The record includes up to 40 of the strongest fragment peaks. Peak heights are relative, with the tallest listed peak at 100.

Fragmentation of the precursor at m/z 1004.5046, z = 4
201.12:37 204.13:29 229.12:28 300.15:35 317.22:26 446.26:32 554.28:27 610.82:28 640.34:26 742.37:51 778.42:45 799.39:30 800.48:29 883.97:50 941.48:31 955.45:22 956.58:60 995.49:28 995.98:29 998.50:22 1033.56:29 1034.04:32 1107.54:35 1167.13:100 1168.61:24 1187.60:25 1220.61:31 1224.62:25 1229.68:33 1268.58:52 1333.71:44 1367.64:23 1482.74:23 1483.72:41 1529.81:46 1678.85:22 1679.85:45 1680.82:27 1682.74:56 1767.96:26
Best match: DLAVERDPEAGDVEADPGLADLPQQLLFVHQGETELK
Reliability: 90%
Elemental formula: C175H276N46O62
Calculated mass: 4013.9858 Da
Error: +0.9 ppm
Intensity explained: 40%
Organism: Homo sapiens
Observed mass: 4013.989 Da
Residues whose order the peaks leave open: D1-L2, V4-D7, P8-D12, E14-A15, P17-L19, A20-L22, P23-L27, F28-V29, H30-K37
Explained peaks: 941.48 (y8), 1187.60 (y10), 883.97 (y15++), 1033.56 (y18++), 1167.13 (y21++), 778.42 (y21+++), 1224.62 (y22++), 229.12 (b2), 300.15 (b3), 799.39 (b7), 1268.58 (b12), 1367.64 (b13), 1682.74 (b16), 201.12 (a2)

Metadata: The material is from Homo sapiens. The sample: material: cell lysate tryptic digest; method: 1D RP UHPLC-MS/MS, 180 min gradient. The fragmentation method was HCD.